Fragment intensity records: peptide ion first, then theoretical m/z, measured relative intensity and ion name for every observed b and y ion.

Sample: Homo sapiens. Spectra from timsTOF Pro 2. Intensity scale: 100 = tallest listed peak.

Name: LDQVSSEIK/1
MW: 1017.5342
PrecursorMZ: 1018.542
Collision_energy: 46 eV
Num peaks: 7
357.177 100 b3
389.239 84 y3
456.245 72 b4
476.271 92 y4
563.304 79 y5
759.352 46 b7
790.430 50 y7

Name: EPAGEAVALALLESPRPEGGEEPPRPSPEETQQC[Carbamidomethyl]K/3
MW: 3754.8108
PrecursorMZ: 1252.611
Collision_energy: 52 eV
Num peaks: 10
555.241 100 b6
654.309 69 b7
793.351 17 y6
838.430 49 b9
909.468 32 b10
1135.636 26 b12
1203.061 73 y21++
1246.577 66 y22++
1311.099 49 y23++
1417.720 32 b28++

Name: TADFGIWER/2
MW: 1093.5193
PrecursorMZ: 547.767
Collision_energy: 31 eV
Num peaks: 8
288.119 69 b3
490.241 35 y3
492.209 53 b5
603.325 44 y4
660.346 68 y5
807.415 50 y6
922.442 100 y7
993.479 12 y8

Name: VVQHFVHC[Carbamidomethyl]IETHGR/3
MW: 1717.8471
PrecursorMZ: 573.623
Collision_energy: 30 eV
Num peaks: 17
436.706 42 y7++
464.262 40 b4
470.247 22 y4
504.248 23 b8++
505.235 37 y8++
599.290 51 y5
611.330 28 b5
628.304 55 y10++
696.833 100 y11++
710.398 25 b6
712.374 26 y6
760.862 41 y12++
810.397 42 y13++
847.457 13 b7
872.404 66 y7
1009.463 46 y8
1108.532 24 y9

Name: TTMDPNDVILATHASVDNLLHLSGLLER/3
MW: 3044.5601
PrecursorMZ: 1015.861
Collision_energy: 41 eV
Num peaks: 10
449.170 70 b4
462.767 96 y8++
546.223 80 b5
787.467 24 y7
924.526 53 y8
1030.068 51 y19++
1037.610 63 y9
1100.529 50 b10
1186.599 15 b22++
1299.206 100 y24++

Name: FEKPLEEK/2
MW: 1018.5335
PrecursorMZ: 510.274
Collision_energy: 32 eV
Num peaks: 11
276.155 24 y2
277.118 28 b2
405.198 17 y3
405.213 8 b3
518.282 12 y4
615.335 100 y5
615.350 13 b5
743.430 29 y6
744.393 7 b6
872.472 22 y7
873.435 7 b7

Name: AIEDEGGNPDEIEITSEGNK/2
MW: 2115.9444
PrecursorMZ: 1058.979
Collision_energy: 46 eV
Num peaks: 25
314.171 10 b3
318.177 26 y3
429.198 18 b4
447.220 27 y4
534.252 54 y5
558.241 34 b5
615.262 28 b6
635.299 100 y6
672.284 35 b7
748.384 36 y7
786.326 74 b8
877.426 53 y8
883.379 8 b9
990.510 21 y9
998.406 18 b10
1119.553 11 y10
1127.449 9 b11
1234.580 5 y11
1240.533 15 b12
1331.633 35 y12
1369.575 16 b13
1445.675 5 y13
1482.659 15 b14
1502.697 9 y14
1559.718 9 y15

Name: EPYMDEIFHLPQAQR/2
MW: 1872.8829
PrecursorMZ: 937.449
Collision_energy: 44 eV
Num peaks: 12
303.178 87 y2
390.166 100 b3
599.326 60 y5
636.233 40 b5
712.410 43 y6
765.276 35 b6
849.469 51 y7
878.360 38 b7
996.537 63 y8
1109.621 24 y9
1162.487 42 b9
1275.571 52 b10

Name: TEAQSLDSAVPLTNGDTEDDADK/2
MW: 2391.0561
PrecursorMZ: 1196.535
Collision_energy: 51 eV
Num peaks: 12
430.193 100 b4
563.231 23 y5
630.309 52 b6
745.336 63 b7
832.368 49 b8
903.405 46 b9
908.348 48 y8
1002.474 84 b10
1180.460 37 y11
1390.597 45 y13
1489.665 30 y14
1560.702 23 y15

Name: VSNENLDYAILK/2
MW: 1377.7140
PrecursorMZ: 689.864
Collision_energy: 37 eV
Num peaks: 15
260.197 100 y2
301.151 75 b3
373.281 52 y3
444.318 55 y4
544.236 43 b5
607.381 66 y5
657.320 54 b6
722.408 41 y6
772.347 78 b7
835.492 90 y7
949.535 34 y8
1006.448 50 b9
1078.578 88 y9
1192.621 64 y10
1279.653 55 y11

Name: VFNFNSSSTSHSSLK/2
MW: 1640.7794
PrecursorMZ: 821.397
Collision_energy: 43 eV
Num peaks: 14
247.144 53 b2
361.187 41 b3
434.261 100 y4
571.320 37 y5
622.298 28 b5
658.352 89 y6
709.330 35 b6
759.400 15 y7
846.432 42 y8
933.464 75 y9
1020.496 51 y10
1134.539 52 y11
1281.607 23 y12
1395.650 16 y13